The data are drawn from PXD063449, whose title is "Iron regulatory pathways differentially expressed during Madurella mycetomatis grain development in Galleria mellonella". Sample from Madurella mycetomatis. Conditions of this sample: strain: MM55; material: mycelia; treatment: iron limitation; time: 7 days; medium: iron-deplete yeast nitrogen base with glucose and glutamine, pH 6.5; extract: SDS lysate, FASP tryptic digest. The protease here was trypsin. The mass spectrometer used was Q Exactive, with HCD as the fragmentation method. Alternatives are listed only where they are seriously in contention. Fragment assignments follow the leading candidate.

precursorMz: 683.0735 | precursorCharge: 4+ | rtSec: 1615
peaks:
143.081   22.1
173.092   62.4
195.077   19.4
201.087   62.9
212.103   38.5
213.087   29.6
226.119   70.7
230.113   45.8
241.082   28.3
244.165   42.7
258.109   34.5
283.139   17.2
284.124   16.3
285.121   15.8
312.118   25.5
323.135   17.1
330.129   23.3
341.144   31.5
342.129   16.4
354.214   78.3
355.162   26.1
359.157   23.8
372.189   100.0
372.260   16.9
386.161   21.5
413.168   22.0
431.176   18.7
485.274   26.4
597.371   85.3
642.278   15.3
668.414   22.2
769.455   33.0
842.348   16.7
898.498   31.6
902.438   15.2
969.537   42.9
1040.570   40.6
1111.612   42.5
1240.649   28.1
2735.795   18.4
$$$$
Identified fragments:
y2 +PK 244.165
y3 +K 372.260
y5 +PQ 597.371
y6 +A 668.414
y7 +T 769.455
y8 +E 898.498
y9 +A 969.537
y9++ 485.274
y10 +A 1040.570
y11 +A 1111.612
y12 +E 1240.649
b2 +AE 201.087
b3 +E 330.129
b4 +T 431.176
b3-H2O 312.118
b4-H2O 413.168
b8-H2O 842.348
a2 173.092
int(AA) 143.081
int(TQ-H2O) 212.103
int(PQ) 226.119
int(TQ) 230.113
int(QE) 258.109
int(ETQ-H2O) 341.144
int(PQK) 354.214
int(ETQ) 359.157
Plausible peptides:
1. AEETQETAAAEETQEAAAETAPQKPK, 99%
Measured neutral mass: 2728.265 Da